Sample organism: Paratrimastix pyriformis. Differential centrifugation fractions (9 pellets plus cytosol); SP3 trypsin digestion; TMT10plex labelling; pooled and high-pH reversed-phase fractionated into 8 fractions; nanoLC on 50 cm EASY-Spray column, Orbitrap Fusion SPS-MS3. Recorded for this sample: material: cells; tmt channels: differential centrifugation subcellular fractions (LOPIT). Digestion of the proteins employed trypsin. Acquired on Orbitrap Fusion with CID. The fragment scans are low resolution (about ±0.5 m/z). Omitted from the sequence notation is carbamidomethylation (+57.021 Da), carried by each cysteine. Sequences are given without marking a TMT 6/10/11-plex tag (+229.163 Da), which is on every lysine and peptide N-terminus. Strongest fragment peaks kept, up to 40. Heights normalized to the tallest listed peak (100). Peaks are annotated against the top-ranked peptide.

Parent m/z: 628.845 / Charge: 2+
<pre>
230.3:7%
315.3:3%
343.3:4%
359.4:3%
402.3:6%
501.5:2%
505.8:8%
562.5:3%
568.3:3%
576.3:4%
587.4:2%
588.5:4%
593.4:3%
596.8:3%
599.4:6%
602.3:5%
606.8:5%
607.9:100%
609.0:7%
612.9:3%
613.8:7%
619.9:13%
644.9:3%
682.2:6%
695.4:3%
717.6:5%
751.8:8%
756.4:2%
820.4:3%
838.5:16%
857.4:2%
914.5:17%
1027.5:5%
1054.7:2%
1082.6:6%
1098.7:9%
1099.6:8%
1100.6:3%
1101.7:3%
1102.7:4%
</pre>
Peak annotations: 914.5 (y8+) | 838.5 (b6+) | 619.9 (precursor-H2O++) | 402.3 (y3-NH3+) | 1082.6 (b8+) | 343.3 (b1+) | 588.5 (b4+) | 315.3 (a1+) | 820.4 (b6-H2O+) | 501.5 (b3+) | 756.4 (y6+) | 1054.7 (a8+) | 857.4 (y7+)
Matches:
#1 IGTSYSPFR (prob. 0.99)
Modifications: only the fixed ones; Formula: C55[13C]4H90N13[15N]O16; Share of listed intensity explained: 27%; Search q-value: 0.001; Measured neutral mass: 1255.675 Da; Residues the ladder does not order: Y5-S6, P7-F8